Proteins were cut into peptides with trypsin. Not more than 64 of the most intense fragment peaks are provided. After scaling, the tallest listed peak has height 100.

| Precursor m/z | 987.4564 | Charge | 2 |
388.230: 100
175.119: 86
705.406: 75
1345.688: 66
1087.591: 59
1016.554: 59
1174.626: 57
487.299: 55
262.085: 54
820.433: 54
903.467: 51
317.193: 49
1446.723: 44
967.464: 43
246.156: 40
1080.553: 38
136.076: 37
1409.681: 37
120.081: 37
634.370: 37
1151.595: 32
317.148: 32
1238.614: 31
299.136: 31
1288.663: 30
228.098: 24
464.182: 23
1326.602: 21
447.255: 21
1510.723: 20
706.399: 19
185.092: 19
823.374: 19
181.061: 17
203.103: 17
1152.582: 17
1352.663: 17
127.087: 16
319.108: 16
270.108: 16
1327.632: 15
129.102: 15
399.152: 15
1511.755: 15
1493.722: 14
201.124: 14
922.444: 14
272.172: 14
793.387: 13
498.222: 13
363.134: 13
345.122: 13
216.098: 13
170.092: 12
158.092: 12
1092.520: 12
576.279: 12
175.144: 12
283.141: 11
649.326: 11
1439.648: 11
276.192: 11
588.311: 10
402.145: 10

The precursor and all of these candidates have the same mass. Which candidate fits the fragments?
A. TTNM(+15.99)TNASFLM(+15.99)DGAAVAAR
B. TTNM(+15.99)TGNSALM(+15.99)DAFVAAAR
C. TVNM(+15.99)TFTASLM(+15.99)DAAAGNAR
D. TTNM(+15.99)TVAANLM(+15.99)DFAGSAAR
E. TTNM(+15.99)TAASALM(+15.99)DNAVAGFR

Answer: B
b and y ion matches: 9 for A, 18 for B, 4 for C, 8 for D and 6 for E.

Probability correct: 0.99
What each peak is: 388.230: y4+; 175.119: y1+; 705.406: y7+; 1345.688: y14-CH4SO+; 1087.591: y11-CH4SO+; 1016.554: y10-CH4SO+; 1174.626: y12-CH4SO+; 487.299: y5+; 262.085: internal NM(+15.99); 820.433: y8+; 903.467: y9-CH4SO+; 317.193: y3+; 967.464: y9+; 246.156: y2+; 1080.553: y10+; 1409.681: y14+; 120.081: F immonium; 634.370: y6+; 1151.595: y11+; 317.148: b3+; 1238.614: y12+; 299.136: b3-H2O+; 1288.663: y13-CH4SO+; 464.182: b4+; 1510.723: y15+; 185.092: b2-H2O+; 203.103: b2+; 1352.663: y13+; 1493.722: y15-NH3+; 363.134: internal TNM(+15.99); 345.122: internal TNM(+15.99)-H2O; 216.098: internal TN; 158.092: y1-NH3+